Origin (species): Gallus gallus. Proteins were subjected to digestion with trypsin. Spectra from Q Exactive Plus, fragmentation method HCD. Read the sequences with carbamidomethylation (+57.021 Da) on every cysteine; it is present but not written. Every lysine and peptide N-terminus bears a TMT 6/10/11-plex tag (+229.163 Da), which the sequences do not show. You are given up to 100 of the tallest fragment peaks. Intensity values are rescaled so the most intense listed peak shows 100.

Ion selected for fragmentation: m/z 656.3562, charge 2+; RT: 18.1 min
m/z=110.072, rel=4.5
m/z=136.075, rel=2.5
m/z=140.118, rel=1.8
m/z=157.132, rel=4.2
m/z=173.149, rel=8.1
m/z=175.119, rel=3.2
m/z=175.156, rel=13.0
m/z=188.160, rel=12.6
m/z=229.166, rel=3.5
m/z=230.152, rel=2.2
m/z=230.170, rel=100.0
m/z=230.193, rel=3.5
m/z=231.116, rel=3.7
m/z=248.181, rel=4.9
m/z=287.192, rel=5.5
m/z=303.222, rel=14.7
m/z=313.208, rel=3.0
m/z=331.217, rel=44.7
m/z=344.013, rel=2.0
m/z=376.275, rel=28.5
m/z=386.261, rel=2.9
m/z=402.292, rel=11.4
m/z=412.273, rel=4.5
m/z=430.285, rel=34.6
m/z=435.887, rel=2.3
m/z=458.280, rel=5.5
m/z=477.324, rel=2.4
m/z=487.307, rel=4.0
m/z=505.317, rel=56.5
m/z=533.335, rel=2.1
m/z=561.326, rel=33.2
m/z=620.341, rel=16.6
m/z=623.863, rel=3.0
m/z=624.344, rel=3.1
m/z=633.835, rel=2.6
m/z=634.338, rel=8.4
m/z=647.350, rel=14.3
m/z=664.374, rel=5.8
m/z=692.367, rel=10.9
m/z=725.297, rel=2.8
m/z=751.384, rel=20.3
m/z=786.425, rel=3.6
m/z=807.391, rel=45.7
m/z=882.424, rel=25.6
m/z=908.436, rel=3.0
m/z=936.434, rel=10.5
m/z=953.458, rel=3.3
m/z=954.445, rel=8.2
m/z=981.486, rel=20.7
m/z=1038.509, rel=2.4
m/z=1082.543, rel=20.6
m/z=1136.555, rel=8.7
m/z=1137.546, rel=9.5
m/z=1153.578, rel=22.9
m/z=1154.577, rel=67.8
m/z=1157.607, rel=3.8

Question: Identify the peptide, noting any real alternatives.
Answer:
#1 TVMMDEK (0.99)

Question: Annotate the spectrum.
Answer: cleaved tag (230.170) | internal-VM (231.116) | a1 (303.222) | b1 (331.217) | y1 (376.275) | a2 (402.292) | b2-H2O (412.273) | b2 (430.285) | y2-H2O (487.307) | y2 (505.317) | a3 (533.335) | b3 (561.326) | y3 (620.341) | precursor-H2O^2+ (647.350) | a4 (664.374) | b4 (692.367) | y4 (751.384) | b5 (807.391) | y5 (882.424) | a6 (908.436) | b6 (936.434) | y6 (981.486)

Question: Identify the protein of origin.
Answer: Xanthine dehydrogenase/oxidase (XDH, P47990), residues 408 to 414.

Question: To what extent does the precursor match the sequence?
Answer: m/z (calc) = 656.3563; error = -0.1 ppm.

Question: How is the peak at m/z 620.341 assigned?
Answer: The m/z 620.341 peak is y3, meaning the last 3 residues (DEK), charge 1+.